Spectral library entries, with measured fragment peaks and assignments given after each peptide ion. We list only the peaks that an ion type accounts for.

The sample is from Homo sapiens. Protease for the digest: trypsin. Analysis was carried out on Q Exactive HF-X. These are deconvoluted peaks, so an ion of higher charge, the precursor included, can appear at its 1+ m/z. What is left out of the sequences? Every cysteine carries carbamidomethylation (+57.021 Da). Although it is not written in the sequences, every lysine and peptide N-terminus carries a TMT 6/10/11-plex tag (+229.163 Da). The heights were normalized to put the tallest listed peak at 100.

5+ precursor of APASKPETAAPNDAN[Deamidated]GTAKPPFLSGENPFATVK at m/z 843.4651
	120.081/4 "imm. F"
	217.134/14 "internal-PF-CO"
	230.170/31 "tag ion"
	245.129/9 "internal-PF"
	301.207/12 "b1"
	316.166/5 "internal-PFA"
	327.130/8 "internal-PND"
	376.276/40 "y1"
	398.166/3 "internal-APND"
	455.265/4 "internal-PPFL"
	475.344/19 "y2"
	576.393/40 "y3"
	587.372/3 "internal-GTAK"
	629.418/4 "y4-H2O"
	647.429/35 "y4"
	794.497/11 "y5"
	873.541/5 "y6-H2O"
	891.551/31 "y6"
	913.587/13 "b5"
	1139.683/7 "b7"
	1240.731/5 "b8"
	1311.768/29 "b9"
	1354.809/6 "a10"
	1382.806/72 "b10"
	1593.898/6 "b12"
	1708.930/27 "b13"
	1779.967/14 "b14"
	1894.992/23 "b15"
	2453.364/14 "a19"
	2463.349/12 "b19-H2O"
	2481.357/100 "b19"
	2794.533/7 "a22"
	2822.533/13 "b22"
	2935.618/10 "b23"
	3208.707/20 "b26"
	3304.736/5 "b27-H2O"
	3322.755/25 "b27"
Match confidence: 95%

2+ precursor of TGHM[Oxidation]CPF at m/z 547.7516
	110.071/21 "imm. H"
	120.081/5 "imm. F"
	133.043/11 "imm. C(cam)"
	230.170/34 "tag ion"
	263.139/58 "y2"
	331.217/6 "b1"
	388.239/17 "b2"
	405.159/4 "y3-H2O"
	416.685/5 "b5²⁺"
	423.169/4 "y3"
	497.303/19 "a3"
	525.298/100 "b3"
	608.335/37 "b4-CH4SO"
	672.333/28 "b4"
	768.366/7 "b5-CH4SO"
Match confidence: 95%

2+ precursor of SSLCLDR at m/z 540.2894
	112.087/5 "imm. R-NH3"
	133.043/10 "imm. C(cam)"
	158.092/7 "y1-NH3"
	175.119/58 "y1"
	230.170/57 "tag ion"
	273.120/8 "y2-NH3"
	289.207/4 "a1"
	317.202/6 "b1"
	389.149/2 "internal-CLD"
	403.230/2 "y3"
	404.235/8 "b2"
	489.321/4 "a3"
	499.309/3 "b3-H2O"
	517.319/16 "b3"
	531.285/2 "prec-H2O²⁺"
	546.234/2 "y4-NH3"
	649.354/3 "a4"
	677.349/19 "b4"
	762.437/2 "a5"
	790.434/2 "b5"
	905.462/12 "b6"
	1079.572/100 "prec"
Match confidence: 98%

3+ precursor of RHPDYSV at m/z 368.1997
	110.071/4 "imm. H"
	118.086/8 "y1"
	136.076/7 "imm. Y"
	205.118/2 "y2"
	213.087/4 "internal-PD"
	230.170/2 "tag ion"
	235.119/1 "internal-HP"
	350.146/1 "internal-HPD"
	386.271/4 "b1"
	506.304/10 "b2-NH3"
	523.331/6 "b2"
	620.383/3 "b3"
	718.383/15 "b4-NH3"
	735.410/100 "b4"
	870.478/5 "a5"
	898.473/8 "b5"
	957.510/14 "a6"
	967.495/5 "b6-H2O"
	985.505/3 "b6"
Match confidence: 99%